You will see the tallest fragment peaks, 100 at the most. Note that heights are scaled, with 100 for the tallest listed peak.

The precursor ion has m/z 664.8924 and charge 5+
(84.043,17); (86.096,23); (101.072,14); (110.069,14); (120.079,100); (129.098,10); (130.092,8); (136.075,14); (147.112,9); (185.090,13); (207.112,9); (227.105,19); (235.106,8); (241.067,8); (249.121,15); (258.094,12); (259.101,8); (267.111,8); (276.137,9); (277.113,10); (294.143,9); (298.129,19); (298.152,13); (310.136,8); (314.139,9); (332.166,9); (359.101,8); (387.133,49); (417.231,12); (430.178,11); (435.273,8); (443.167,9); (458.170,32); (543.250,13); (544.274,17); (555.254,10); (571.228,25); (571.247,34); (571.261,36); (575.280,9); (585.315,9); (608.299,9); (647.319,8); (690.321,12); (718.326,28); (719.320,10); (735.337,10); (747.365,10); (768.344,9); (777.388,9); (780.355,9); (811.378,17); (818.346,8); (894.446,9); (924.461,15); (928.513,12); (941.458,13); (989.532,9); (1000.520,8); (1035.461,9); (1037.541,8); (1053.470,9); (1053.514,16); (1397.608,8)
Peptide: C(+57.02)PEALFQPC(+57.02)FLGMESC(+57.02)GIHETTFNSIM(+15.99)K
Match confidence: moderate, 75%
Runners-up: C(+57.02)PEALFQPC(+57.02)FLGM(+15.99)ESC(+57.02)GIHETTFNSIMK (very weak, 15%)
Precursor neutral mass: 3319.426 Da
What each peak is under the best match: F immonium (120.079) | b3 (387.133) | b5 (571.261) | b4 (458.170) | b6 (718.326) | L/I immonium (86.096) | E-H2O immonium (84.043) | Q immonium (101.072) | H immonium (110.069) | b2 (258.094) | a4 (430.178) | y5 (608.299) | y2 (294.143) | y13-H2O 2+ (768.344) | y2-H2O (276.137) | y1 (147.112)

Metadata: Source species: Homo sapiens. Digestion was done with trypsin. Instrument | TripleTOF 5600.